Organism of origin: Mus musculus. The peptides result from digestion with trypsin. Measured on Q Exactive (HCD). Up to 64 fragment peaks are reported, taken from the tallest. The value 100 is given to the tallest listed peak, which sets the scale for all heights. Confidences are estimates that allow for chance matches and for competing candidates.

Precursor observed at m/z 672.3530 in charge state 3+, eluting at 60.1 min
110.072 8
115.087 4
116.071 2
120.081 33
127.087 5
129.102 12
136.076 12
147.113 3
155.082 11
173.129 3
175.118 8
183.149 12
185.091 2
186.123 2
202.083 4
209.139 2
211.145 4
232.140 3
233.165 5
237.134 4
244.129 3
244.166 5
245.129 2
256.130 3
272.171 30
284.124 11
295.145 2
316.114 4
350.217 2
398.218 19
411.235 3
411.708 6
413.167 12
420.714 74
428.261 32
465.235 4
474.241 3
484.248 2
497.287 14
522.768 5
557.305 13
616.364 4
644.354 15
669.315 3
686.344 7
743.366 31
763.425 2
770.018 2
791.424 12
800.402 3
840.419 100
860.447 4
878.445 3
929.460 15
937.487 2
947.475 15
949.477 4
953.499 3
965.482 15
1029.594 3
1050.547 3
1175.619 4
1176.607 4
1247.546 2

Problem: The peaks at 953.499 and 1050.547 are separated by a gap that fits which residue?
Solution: With a residue mass of 97.053, proline (P) matches the gap of 97.048.

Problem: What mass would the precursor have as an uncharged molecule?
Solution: 2014.037 Da, the result of (m/z minus 1.00728) times 3.

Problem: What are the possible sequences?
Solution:
  FLHVFFSSPLPGEEPVGR - 0.99

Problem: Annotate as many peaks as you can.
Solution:
110.072,imm H
120.081,imm F
127.087,int PG-CO
155.082,int PG
175.118,y1
183.149,int PL-CO
185.091,int SP
209.139,int HV-CO
211.145,int PL
232.140,y2
233.165,a2
237.134,int HV
284.124,int PGE
295.145,int FF
316.114,int GEE
350.217,int LHV
398.218,b3
411.235,y4-NH3
411.708,y8-H2O++
413.167,int PGEE
420.714,y8++
428.261,y4
474.241,b8-H2O++
497.287,b4
522.768,b9-H2O++
557.305,y5
644.354,b5
669.315,y6-NH3
686.344,y6
743.366,y7
763.425,a6
791.424,b6
800.402,y15-H2O++
840.419,y8
860.447,b7-H2O
878.445,b7
937.487,a8
947.475,b8-H2O
953.499,y9
965.482,b8
1050.547,y10
1175.619,b10

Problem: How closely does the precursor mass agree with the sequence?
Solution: Theory gives m/z 672.3510; the error is then +2.9 ppm.

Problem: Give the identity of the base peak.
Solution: The peak at m/z 840.419 is assigned to y8, which represents the last 8 residues (PGEEPVGR), charge 1+.

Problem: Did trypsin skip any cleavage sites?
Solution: None were missed.

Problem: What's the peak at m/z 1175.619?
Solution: At m/z 1175.619: b10, corresponding to the first 10 residues (FLHVFFSSPL), charge 1+.